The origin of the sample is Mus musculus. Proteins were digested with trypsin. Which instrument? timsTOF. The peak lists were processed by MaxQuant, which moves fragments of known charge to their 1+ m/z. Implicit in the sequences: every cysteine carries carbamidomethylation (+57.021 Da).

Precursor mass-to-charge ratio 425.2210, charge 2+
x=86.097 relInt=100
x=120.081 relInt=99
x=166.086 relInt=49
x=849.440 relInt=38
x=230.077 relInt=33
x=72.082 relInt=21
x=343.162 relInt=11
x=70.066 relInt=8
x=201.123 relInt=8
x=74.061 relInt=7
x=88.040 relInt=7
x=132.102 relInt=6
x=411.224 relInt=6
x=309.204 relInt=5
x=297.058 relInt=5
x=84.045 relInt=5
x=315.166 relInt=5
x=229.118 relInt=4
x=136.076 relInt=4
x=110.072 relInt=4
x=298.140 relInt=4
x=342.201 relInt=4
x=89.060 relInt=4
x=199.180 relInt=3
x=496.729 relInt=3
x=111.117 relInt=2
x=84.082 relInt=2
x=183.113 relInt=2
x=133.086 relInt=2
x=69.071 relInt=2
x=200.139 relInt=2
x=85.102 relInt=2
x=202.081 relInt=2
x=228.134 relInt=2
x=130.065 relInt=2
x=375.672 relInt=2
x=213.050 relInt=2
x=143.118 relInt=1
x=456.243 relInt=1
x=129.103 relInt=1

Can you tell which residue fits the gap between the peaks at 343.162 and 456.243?
The residue mass of leucine or isoleucine (L/I) is 113.084, which matches the gap of 113.081.

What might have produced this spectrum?
DNIIDLF - good, 85%; or another sequence or form - speculative, 15%

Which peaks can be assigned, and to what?
166.086 y1 +F; 230.077 b2 +DN; 343.162 b3 +I; 456.243 b4 +I; 213.050 b2-NH3; 88.040 a1; 202.081 a2; 315.166 a3; 849.440 precursor; 200.139 NI-CO internal; 201.123 ID-CO internal; 228.134 NI internal; 229.118 ID internal; 342.201 IID internal; 86.097 immonium L/I; 120.081 immonium F

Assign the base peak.
At m/z 86.097: immonium L/I, corresponding to the immonium ion of leucine or isoleucine.